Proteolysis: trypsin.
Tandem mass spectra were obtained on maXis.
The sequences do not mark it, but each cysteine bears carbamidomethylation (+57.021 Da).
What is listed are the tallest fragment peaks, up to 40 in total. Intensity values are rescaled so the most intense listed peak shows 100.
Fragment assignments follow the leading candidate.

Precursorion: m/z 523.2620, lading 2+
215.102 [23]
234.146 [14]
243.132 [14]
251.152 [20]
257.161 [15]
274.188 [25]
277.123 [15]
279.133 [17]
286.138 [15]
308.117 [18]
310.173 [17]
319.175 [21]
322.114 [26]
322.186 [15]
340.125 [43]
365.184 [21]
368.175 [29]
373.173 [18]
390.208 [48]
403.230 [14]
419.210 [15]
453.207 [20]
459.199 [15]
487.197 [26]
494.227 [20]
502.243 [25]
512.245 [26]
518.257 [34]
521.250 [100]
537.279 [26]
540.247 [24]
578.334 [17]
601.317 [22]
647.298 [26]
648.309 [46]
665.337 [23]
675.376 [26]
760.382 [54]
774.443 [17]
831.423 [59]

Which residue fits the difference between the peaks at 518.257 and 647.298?
The two peaks differ by 129.041; this matches glutamate (E), residue mass 129.043.

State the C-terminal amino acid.
The residue is arginine (R).

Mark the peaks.
y2 +VR	274.188
y3 +E	403.230
y4 +D	518.257
y5 +E	647.298
y6 +L	760.382
y7 +A	831.423
b2 +DV	215.102
b3 +A	286.138
y2-NH3	257.161

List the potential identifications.
DVALEDEVR [0.99]